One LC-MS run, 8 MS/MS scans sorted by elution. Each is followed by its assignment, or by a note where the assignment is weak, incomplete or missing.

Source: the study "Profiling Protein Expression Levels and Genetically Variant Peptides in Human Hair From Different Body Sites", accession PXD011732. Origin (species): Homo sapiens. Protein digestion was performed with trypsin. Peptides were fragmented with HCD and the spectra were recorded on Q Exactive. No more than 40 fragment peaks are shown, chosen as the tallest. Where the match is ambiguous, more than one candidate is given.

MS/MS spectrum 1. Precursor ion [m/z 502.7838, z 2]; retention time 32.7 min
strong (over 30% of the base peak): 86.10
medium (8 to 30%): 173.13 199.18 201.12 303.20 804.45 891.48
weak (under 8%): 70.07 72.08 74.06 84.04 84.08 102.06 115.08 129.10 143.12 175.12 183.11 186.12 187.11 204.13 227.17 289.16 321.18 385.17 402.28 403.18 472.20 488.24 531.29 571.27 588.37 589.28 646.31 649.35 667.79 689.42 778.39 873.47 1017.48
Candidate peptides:
#1 LSSVDSVLK(cam) [40%]
#2 LLEAASVSSK [25%]
#3 something else [35%]
Precursor neutral mass: 1003.553 Da
Peaks accounted for for the leading candidate: 86.10 (imm. L/I) | 891.48 (y8) | 173.13 (a2) | 201.12 (b2) | 804.45 (y7) | 204.13 (y1) | 72.08 (imm. V) | 187.11 (y1-NH3) | 873.47 (y8-H2O) | 186.12 (y1-H2O) | 571.27 (b6-H2O) | 183.11 (b2-H2O) | 589.28 (b6)

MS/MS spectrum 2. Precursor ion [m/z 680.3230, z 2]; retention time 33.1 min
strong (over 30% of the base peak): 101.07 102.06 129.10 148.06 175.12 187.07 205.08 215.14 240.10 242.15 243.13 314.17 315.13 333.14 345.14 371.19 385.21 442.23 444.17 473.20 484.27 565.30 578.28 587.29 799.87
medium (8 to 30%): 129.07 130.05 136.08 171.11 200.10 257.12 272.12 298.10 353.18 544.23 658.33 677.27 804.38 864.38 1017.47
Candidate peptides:
#1 LEAAVAQSEQQGE [99%]
Molecular formula: C55H90N16O24
Calculated monoisotopic mass: 1358.6314 Da
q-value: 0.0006
Precursor neutral mass: 1358.631 Da
Peaks accounted for: 314.17 (b3) | 205.08 (y2) | 385.21 (b4) | 243.13 (b2) | 101.07 (imm. Q) | 148.06 (y1) | 315.13 (y3-H2O) | 215.14 (a2) | 333.14 (y3) | 102.06 (imm. E) | 242.15 (int. AAV) | 484.27 (b5) | 444.17 (y4-NH3) | 473.20 (int. QSEQ) | 345.14 (int. QSE) | 187.07 (y2-H2O) | 371.19 (int. EAAV) | 257.12 (int. QQ) | 130.05 (y1-H2O) | 171.11 (int. AV) | 677.27 (y6) | 272.12 (int. EAA) | 200.10 (int. AQ)

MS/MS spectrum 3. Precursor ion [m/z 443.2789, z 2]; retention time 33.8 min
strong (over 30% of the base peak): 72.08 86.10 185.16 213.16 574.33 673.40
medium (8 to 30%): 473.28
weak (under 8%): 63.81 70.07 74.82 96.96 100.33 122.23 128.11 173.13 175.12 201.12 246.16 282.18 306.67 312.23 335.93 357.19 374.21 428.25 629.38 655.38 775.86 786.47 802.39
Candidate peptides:
#1 VIVTVQAR [99%]
Molecular formula: C39H72N12O11
Calculated monoisotopic mass: 884.5444 Da
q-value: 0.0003
Precursor neutral mass: 884.543 Da
Peaks accounted for: 185.16 (a2) | 673.40 (y6) | 86.10 (imm. L/I) | 213.16 (b2) | 72.08 (imm. V) | 574.33 (y5) | 473.28 (y4) | 374.21 (y3) | 175.12 (y1) | 201.12 (int. VT) | 786.47 (y7) | 173.13 (int. VT-CO) | 655.38 (y6-H2O) | 312.23 (b3) | 357.19 (y3-NH3) | 246.16 (y2)

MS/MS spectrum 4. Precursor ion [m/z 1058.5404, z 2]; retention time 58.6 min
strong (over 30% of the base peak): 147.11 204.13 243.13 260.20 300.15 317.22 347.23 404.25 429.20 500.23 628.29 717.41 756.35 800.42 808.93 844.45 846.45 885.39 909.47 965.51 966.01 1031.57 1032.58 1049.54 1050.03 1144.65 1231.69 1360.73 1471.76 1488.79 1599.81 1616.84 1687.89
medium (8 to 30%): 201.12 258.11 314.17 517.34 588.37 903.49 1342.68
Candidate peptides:
#1 ADLEAQQESLK(cam)EEQLSLK [55%]
#2 ADLEAQQESLKE(cam)EQLSLK [20%]
#3 something else [25%]
Precursor neutral mass: 2115.066 Da
Peaks accounted for for the leading candidate: 429.20 (b4) | 1231.69 (y10) | 1360.73 (y11) | 1031.57 (y8) | 1050.03 (precursor-NH3++) | 1488.79 (y12) | 347.23 (y3) | 844.45 (y14++) | 300.15 (b3) | 500.23 (b5) | 966.01 (y16++ isotope) | 846.45 (y7) | 1471.76 (y12-NH3) | 628.29 (b6) | 243.13 (int. LE) | 965.51 (y16++) | 800.42 (y13-NH3++) | 756.35 (b7) | 1599.81 (y13-NH3) | 1687.89 (y14) | 1144.65 (y9) | 885.39 (b8) | 1616.84 (y13) | 717.41 (y6) | 1049.54 (precursor-H2O++) | 147.11 (y1) | 260.20 (y2) | 808.93 (y13++) | 314.17 (int. LEA) | 258.11 (int. QE) | 588.37 (y5) | 201.12 (int. SL)

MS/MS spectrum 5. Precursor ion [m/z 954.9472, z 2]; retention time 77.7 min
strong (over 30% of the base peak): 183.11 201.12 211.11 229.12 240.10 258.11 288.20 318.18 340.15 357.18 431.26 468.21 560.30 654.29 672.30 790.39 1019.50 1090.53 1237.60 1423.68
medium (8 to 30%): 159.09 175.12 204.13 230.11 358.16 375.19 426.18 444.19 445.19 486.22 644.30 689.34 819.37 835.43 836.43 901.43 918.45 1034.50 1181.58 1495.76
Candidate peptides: unknown
Precursor neutral mass: 1907.880 Da

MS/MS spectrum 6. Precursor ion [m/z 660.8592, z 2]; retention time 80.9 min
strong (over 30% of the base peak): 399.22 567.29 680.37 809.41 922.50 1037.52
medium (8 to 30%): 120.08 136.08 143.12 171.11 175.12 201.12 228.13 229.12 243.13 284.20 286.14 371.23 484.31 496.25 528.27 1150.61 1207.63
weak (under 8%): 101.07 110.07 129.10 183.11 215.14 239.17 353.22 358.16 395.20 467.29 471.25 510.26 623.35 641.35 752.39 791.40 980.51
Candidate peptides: not identified
Precursor neutral mass: 1319.704 Da

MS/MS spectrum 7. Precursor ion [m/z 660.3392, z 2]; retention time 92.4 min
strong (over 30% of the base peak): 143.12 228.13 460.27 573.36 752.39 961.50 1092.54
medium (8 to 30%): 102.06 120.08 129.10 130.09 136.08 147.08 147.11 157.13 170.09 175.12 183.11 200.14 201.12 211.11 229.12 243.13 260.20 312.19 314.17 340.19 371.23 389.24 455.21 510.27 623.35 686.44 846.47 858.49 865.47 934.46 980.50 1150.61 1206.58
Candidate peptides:
#1 LNMDC(cam)IIAEIK [99%]
Molecular formula: C56H98N14O18S2
Calculated monoisotopic mass: 1318.6625 Da
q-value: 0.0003
Precursor neutral mass: 1318.664 Da
Peaks accounted for: 228.13 (b2) | 1092.54 (y9) | 961.50 (y8) | 573.36 (y5) | 460.27 (y4) | 846.47 (y7) | 260.20 (y2) | 147.11 (y1) | 211.11 (b2-NH3) | 200.14 (a2) | 129.10 (y1-H2O) | 686.44 (y6) | 130.09 (y1-NH3) | 389.24 (y3) | 371.23 (y3-H2O) | 243.13 (int. EI) | 1206.58 (y10) | 102.06 (imm. E)

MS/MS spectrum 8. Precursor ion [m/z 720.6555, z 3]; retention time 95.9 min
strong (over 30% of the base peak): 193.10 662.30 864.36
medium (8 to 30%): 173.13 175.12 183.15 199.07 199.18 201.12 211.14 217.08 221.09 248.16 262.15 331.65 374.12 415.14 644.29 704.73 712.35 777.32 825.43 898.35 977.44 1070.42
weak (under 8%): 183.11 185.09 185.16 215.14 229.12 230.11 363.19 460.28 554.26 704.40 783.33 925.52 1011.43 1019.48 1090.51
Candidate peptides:
#1 GYFN(deam)EELSEILSDPSDDTK [80%]
#2 something else [20%]
Precursor neutral mass: 2158.945 Da
Peaks accounted for: 662.30 (y6) | 864.36 (y8) | 193.10 (a2) | 977.44 (y9) | 201.12 (int. LS) | 777.32 (y7) | 217.08 (int. SE) | 415.14 (int. DPSD) | 248.16 (y2) | 221.09 (b2) | 1070.42 (b9) | 331.65 (y6++) | 644.29 (y6-H2O) | 199.07 (int. SE-H2O) | 173.13 (int. LS-CO) | 363.19 (y3) | 183.11 (int. LS-H2O) | 185.09 (int. PS)